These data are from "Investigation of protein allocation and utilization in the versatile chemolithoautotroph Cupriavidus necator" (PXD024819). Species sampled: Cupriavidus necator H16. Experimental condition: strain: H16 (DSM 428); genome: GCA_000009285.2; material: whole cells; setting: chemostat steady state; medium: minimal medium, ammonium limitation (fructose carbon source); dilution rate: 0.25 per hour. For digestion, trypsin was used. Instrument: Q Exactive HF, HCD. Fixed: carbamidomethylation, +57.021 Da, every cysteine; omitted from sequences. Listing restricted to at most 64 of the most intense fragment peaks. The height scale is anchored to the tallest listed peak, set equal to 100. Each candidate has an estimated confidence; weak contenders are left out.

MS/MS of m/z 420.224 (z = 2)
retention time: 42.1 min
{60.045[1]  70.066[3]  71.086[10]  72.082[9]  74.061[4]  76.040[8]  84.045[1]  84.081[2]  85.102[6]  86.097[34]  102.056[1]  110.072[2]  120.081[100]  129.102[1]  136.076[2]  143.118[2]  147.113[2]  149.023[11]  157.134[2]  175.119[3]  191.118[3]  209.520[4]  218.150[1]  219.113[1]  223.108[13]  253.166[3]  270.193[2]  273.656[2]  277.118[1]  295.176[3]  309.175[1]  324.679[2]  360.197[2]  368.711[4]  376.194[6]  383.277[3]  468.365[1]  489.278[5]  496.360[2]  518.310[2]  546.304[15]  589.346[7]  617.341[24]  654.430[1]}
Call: LRFEAFG [85%]
Modified residues: none
Calculated mass: 838.4337 Da
Matched intensity: 70%
Backbone bonds with an ion: 4 of 6
Peptide ends: one end was not made by the enzyme
Marked peaks:
y1: 76.040
imm(E-H2O): 84.045
imm(L/I): 86.097
imm(E): 102.056
imm(F): 120.081
int AF-CO: 191.118
int AF: 219.113
y2: 223.108
b2-NH3: 253.166
b2: 270.193
b4²⁺: 273.656
int FE: 277.118
b5²⁺: 309.175
a4: 518.310
b4: 546.304
a5: 589.346
b5: 617.341